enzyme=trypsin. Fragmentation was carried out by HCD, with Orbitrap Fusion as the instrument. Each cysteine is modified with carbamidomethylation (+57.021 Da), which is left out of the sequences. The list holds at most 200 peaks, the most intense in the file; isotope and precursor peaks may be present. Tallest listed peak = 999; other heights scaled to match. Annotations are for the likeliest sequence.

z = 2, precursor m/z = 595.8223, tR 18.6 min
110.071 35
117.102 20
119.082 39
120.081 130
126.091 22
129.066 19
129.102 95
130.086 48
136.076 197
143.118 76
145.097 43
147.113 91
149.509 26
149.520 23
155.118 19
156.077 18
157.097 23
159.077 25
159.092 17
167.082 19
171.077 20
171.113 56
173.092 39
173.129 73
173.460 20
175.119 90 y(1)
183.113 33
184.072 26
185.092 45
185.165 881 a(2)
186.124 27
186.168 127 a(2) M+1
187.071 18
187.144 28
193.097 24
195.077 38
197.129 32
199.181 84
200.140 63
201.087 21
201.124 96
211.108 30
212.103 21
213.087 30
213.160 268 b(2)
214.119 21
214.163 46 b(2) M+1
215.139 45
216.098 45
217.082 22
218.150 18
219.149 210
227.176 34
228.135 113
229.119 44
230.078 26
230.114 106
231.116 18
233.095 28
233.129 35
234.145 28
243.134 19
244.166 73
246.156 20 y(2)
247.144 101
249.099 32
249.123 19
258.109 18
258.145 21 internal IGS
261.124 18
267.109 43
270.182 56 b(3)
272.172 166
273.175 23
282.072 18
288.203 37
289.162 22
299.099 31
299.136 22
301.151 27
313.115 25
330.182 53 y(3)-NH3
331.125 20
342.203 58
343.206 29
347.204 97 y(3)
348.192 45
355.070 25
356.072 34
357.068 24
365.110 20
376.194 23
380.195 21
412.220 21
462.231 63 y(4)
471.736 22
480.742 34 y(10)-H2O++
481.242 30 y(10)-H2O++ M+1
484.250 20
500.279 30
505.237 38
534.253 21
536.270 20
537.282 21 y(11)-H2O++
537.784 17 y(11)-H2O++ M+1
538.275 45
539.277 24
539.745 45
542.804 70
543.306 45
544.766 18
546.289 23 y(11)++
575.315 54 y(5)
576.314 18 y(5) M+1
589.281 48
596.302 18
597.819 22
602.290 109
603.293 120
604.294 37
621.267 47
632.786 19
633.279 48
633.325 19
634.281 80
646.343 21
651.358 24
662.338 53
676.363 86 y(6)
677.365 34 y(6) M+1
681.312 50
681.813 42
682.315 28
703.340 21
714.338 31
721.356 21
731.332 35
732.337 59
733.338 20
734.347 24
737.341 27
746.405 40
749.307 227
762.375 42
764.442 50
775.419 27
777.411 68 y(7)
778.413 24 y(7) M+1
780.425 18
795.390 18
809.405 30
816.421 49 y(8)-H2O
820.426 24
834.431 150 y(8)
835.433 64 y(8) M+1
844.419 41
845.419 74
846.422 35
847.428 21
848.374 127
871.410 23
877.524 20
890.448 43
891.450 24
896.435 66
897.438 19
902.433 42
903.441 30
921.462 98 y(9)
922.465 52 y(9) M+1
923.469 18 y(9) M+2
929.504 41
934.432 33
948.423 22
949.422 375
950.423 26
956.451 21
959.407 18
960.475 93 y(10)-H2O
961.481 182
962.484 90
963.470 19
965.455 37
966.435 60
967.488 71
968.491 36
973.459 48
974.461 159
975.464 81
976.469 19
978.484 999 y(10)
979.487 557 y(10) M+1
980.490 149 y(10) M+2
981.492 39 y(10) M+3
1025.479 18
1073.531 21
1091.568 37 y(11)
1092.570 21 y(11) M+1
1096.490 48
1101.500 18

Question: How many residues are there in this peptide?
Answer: A total of 12 residues.

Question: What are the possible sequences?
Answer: VIGSGTTLDTAR [99%]

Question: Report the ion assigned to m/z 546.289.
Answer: The signal at m/z 546.289 is annotated y(11)++: the last 11 residues (IGSGTTLDTAR), charge 2+.